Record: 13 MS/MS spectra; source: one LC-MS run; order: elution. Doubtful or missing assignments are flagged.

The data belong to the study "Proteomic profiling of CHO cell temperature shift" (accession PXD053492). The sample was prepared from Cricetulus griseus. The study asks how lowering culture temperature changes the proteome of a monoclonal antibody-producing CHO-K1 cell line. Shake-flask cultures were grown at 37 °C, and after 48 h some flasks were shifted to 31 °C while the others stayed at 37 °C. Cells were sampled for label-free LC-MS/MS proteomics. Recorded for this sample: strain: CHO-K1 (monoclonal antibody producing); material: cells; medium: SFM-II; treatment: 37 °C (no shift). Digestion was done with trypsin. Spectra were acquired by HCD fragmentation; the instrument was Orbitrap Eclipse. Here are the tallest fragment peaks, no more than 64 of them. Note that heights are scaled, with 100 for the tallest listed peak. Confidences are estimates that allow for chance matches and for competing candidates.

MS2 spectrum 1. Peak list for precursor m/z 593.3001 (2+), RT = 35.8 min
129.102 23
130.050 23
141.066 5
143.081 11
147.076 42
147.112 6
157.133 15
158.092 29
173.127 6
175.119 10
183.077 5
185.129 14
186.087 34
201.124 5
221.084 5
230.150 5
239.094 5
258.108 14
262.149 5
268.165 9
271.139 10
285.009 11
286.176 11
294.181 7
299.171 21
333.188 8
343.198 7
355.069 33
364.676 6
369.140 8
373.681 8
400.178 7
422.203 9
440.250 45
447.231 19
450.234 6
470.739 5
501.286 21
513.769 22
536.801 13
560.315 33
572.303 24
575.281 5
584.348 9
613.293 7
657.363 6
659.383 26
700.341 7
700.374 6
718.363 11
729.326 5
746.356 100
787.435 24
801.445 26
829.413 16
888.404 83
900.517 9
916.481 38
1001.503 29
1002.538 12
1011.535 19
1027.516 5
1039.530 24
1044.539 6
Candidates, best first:
1) RPQYSNPPVQ, probability 45%
Peak labels: 147.08 (y1); 343.20 (y3); 440.25 (y4); 746.36 (b6); 373.68 (b6++); 422.20 (b7++); 470.74 (b8++); 1039.53 (b9); 130.05 (y1-NH3); 729.33 (b6-NH3); 364.68 (b6-H2O++); 718.36 (a6); 1011.54 (a9); 294.18 (int PPV)

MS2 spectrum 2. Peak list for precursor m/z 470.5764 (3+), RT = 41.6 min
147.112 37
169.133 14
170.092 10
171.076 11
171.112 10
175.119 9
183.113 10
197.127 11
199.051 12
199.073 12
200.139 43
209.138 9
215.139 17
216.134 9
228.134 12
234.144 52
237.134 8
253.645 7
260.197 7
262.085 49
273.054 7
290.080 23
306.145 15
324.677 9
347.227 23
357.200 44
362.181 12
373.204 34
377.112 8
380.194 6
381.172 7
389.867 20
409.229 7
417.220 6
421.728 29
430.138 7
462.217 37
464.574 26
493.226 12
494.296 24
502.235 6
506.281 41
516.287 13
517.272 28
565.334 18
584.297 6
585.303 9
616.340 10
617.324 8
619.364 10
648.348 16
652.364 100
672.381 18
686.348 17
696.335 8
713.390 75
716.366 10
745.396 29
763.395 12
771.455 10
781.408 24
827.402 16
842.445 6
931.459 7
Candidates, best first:
1) ELHVSQGDHFIK, probability 80%
Peak labels: 147.11 (y1); 260.20 (y2); 716.37 (y6); 931.46 (y8); 584.30 (y10++); 389.87 (y10+++); 380.19 (b3); 502.24 (b9++); 827.40 (y7-NH3); 362.18 (b3-H2O); 493.23 (b9-H2O++); 215.14 (a2); 464.57 (p-H2O+++)

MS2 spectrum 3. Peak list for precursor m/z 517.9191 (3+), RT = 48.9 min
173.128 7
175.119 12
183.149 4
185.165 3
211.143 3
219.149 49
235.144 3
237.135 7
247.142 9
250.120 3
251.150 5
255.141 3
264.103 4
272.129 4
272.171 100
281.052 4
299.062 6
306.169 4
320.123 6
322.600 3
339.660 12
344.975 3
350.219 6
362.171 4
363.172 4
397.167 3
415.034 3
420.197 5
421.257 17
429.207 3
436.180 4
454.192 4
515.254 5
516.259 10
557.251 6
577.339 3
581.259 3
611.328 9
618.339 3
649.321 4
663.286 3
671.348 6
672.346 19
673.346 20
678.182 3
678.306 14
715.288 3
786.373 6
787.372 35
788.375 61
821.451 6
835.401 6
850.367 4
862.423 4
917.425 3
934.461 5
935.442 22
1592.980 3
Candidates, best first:
1) VHLAPPSGDPTTECK, probability 90%
Formula: C66H106N18O23S
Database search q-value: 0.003
Residues whose order the peaks leave open: V1-H2, P5-S7, T11-E13, C14-K15
Peak labels: 250.12 (y2); 581.26 (y5); 678.31 (y6); 339.66 (y6++); 397.17 (y7++); 850.37 (y8); 237.14 (b2); 350.22 (b3); 421.26 (b4); 557.25 (y11-H2O++)

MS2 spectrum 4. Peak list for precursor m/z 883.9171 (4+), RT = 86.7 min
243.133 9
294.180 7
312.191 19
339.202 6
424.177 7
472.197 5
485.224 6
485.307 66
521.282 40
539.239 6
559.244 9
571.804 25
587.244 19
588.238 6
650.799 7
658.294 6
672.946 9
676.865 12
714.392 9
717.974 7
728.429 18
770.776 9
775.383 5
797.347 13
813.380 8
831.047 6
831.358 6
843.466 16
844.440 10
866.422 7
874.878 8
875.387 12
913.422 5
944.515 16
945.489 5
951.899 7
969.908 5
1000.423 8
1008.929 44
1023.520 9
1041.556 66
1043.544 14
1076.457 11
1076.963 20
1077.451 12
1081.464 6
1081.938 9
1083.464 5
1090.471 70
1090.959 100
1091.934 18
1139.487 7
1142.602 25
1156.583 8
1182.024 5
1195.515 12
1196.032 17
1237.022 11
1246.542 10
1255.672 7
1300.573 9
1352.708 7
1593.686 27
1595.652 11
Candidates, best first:
1) LENDLFGPHDC(cam)SHAPPDNYPITPTDGSVPLQK via the M+1 peak, probability 85%
Formula: C155H231N41O52S
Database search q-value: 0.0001
Residues whose order the peaks leave open: L1-E2, N3-D4, L5-A14, P15-D17, G26-V28, P29-K32
Peak labels: 485.31 (y4); 728.43 (y7); 843.47 (y8); 944.52 (y9); 1041.56 (y10); 521.28 (y10++); 1142.60 (y11); 571.80 (y11++); 1255.67 (y12); 676.87 (y13++); 243.13 (b2); 472.20 (b4); 1593.69 (b14); 797.35 (b14++); 951.90 (b17++); 1008.93 (b18++); 672.95 (b18+++); 1090.47 (b19++); 1195.52 (b21++); 831.05 (b22+++); 1000.42 (b18-NH3++); 1081.46 (b19-H2O++); 1081.94 (b19-NH3++); 294.18 (int PIT-H2O); 312.19 (int PIT); 339.20 (int PLQ); 587.24 (int PPDNY)

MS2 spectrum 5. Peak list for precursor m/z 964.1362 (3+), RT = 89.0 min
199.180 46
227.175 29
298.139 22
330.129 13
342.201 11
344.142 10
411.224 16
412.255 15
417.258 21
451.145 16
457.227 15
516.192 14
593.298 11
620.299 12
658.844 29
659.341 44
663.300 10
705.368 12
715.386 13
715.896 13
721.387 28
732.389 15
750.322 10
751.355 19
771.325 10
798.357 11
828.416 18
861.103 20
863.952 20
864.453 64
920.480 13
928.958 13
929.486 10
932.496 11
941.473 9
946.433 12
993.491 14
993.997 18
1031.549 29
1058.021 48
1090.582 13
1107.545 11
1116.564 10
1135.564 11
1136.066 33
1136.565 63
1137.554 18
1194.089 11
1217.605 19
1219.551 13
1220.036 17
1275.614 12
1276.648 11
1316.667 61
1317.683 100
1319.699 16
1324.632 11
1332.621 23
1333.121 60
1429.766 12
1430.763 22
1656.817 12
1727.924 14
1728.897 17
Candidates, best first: unassigned

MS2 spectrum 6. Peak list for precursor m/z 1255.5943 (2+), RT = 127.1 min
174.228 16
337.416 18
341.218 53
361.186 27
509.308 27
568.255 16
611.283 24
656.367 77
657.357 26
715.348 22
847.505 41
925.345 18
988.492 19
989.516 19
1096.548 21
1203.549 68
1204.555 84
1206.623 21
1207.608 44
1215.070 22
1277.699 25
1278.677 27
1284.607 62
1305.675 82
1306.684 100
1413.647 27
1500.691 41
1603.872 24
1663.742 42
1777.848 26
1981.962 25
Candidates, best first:
1) SAAEGLGFLYSEPNYWISYGER via the M+1 peak, probability 90%
Formula: C116H161N27O36
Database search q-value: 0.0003
Residues whose order the peaks leave open: S1-L9, P13-I17, S18-Y19, G20-R22
Peak labels: 361.19 (y3); 611.28 (y5); 1284.61 (y10); 1413.65 (y11); 1500.69 (y12); 1663.74 (y13); 1096.55 (b11); 715.35 (b8-H2O)

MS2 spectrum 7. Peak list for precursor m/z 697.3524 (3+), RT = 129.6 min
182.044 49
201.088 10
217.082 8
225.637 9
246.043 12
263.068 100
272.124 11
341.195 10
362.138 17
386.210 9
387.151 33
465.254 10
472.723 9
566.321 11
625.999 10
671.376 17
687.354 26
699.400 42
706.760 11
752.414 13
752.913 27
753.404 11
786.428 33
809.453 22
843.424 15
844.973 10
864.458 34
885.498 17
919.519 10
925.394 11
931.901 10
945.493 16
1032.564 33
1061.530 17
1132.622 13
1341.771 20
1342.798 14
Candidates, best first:
1) DM(ox)VPSSDPIVFVVGAFAHGK via the M+1 peak, probability 90%
Formula: C95H145N23O28S
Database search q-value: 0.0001
Residues whose order the peaks leave open: D1-M2, P4-D7, P8-I9, G14-A17, H18-K20
Peak labels: 341.20 (y3); 687.35 (y7); 786.43 (y8); 885.50 (y9); 1032.56 (y10); 566.32 (y11++); 1341.77 (y13); 671.38 (y13++); 864.46 (y17++); 263.07 (b2); 362.14 (b3); 272.12 (int PSS); 387.15 (int PSSD)

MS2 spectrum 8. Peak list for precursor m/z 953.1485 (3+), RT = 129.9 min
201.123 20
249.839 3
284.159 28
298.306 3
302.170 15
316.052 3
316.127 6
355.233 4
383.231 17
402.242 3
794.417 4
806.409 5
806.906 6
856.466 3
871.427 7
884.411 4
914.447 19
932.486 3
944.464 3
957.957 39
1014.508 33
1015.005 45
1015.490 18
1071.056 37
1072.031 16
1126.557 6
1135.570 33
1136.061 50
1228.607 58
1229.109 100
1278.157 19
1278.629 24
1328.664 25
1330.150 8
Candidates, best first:
1) TVTVWELISSEYFTEEQRQELLR via the M+1 peak, probability 90%
Formula: C128H198N32O42
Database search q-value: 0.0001
Residues whose order the peaks leave open: T1-V2, V4-W5, S10-E11, Y12-R23
Peak labels: 806.41 (y12++); 914.45 (y14++); 957.96 (y15++); 1014.51 (y16++); 1071.06 (y17++); 1135.57 (y18++); 1278.16 (y20++); 1328.66 (y21++); 201.12 (b2); 302.17 (b3); 1126.56 (y18-H2O++); 284.16 (b3-H2O); 383.23 (b4-H2O); 316.13 (int WE); 806.91 (y12++ M+1); 1015.01 (y16++ M+1)

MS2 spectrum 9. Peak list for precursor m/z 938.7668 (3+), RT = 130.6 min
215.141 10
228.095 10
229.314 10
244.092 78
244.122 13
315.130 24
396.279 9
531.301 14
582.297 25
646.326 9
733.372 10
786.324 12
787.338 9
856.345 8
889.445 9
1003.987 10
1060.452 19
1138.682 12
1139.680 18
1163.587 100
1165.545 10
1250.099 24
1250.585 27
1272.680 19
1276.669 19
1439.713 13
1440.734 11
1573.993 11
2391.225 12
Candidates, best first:
1) DAGAPTYMYEFQYLPSFVSDMRPK via the M+1 peak, probability 90%
Formula: C129H185N29O38S2
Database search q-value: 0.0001
Residues whose order the peaks leave open: D1-G3, P5-M8, Y9-Y13, P15-V18, S19-D20, M21-K24
Peak labels: 531.30 (y4); 733.37 (y6); 1163.59 (y10); 582.30 (y10++); 1276.67 (y11); 1003.99 (y16++); 1250.10 (y20++); 244.09 (b3); 315.13 (b4)

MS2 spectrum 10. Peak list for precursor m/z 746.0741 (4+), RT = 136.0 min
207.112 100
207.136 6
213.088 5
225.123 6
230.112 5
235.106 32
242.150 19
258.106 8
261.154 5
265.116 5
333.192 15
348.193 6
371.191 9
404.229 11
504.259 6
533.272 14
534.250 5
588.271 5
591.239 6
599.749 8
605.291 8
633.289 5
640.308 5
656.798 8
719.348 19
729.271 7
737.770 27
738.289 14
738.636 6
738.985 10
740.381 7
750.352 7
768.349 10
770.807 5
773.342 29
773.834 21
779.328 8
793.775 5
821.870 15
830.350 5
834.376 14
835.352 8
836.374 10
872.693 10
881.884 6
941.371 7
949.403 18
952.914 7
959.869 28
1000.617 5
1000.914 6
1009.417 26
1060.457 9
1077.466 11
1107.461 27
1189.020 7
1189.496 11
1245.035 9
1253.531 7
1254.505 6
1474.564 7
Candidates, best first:
1) SFIQEYPVVSIEDPFDQDDWEAWK plus a calcium ion in place of two protons (+37.947 Da), site not determined, probability 90%
Peak labels: 333.19 (y2); 404.23 (y3); 533.27 (y4); 719.35 (y5); 834.38 (y6); 949.40 (y7); 1077.47 (y8); 1474.56 (y11); 737.77 (y11++); 959.87 (y15++); 1009.42 (y16++); 1107.46 (y18++); 1189.02 (y19++); 1253.53 (y20++); 235.11 (b2); 348.19 (b3); 605.29 (b5); 768.35 (b6); 1060.46 (y8-NH3); 729.27 (y11-NH3++); 1000.91 (y16-NH3++); 1245.04 (y20-NH3++); 588.27 (b5-NH3); 750.35 (b6-H2O); 207.11 (a2); 213.09 (int DP); 230.11 (int QE-CO); 242.15 (int IQ); 258.11 (int QE); 371.19 (int IQE)

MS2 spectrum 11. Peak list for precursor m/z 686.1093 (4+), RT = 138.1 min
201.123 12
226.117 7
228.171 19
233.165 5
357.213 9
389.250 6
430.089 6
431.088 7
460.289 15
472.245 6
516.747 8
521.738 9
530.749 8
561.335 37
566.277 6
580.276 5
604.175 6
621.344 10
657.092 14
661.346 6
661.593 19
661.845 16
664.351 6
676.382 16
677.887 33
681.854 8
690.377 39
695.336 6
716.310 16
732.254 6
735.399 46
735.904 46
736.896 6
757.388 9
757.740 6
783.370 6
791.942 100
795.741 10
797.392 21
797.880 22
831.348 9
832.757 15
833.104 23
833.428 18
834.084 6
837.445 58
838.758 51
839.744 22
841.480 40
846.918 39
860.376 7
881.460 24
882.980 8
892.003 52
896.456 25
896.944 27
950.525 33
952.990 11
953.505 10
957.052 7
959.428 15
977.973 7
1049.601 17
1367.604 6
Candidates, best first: unknown

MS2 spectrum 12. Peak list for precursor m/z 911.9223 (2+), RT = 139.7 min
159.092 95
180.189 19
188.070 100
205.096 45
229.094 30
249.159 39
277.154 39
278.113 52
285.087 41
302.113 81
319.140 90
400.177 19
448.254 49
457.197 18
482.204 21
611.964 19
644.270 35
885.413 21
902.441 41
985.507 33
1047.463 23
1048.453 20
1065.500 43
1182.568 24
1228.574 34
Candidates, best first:
1) FGIGDGNLQYYLYNW, probability 90%
Formula: C88H115N19O24
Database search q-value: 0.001
Residues whose order the peaks leave open: F1-G2, I3-Q9, N14-W15
Peak labels: 319.14 (y2); 482.20 (y3); 205.10 (b2); 902.44 (b9); 1065.50 (b10); 1228.57 (b11); 302.11 (y2-NH3); 644.27 (b7-NH3); 885.41 (b9-NH3); 249.16 (int YL-CO); 277.15 (int YL); 278.11 (int YN); 159.09 (imm. W)

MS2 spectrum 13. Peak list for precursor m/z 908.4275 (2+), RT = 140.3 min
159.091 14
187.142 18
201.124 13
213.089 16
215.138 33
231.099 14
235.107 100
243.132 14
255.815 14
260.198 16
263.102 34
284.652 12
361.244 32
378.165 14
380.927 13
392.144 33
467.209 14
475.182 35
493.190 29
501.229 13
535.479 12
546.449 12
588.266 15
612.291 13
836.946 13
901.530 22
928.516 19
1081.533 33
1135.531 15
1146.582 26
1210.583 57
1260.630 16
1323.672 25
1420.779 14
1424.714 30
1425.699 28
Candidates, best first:
1) DFETLENW(diox)M(ox)LQTLK, probability 85%
Formula: C80H122N18O28S
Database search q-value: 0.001
Residues whose order the peaks leave open: D1-F2, N7-Q11, L13-K14
Peak labels: 260.20 (y2); 361.24 (y3); 1081.53 (y8); 1210.58 (y9); 1323.67 (y10); 1424.71 (y11); 263.10 (b2); 392.14 (b3); 493.19 (b4); 1146.58 (y9-CH4SO); 475.18 (b4-H2O); 588.27 (b5-H2O); 235.11 (a2); 187.14 (int TL-CO); 213.09 (int ET-H2O); 215.14 (int TL); 231.10 (int ET); 243.13 (int LE); 378.17 (int FET); 159.09 (imm. W)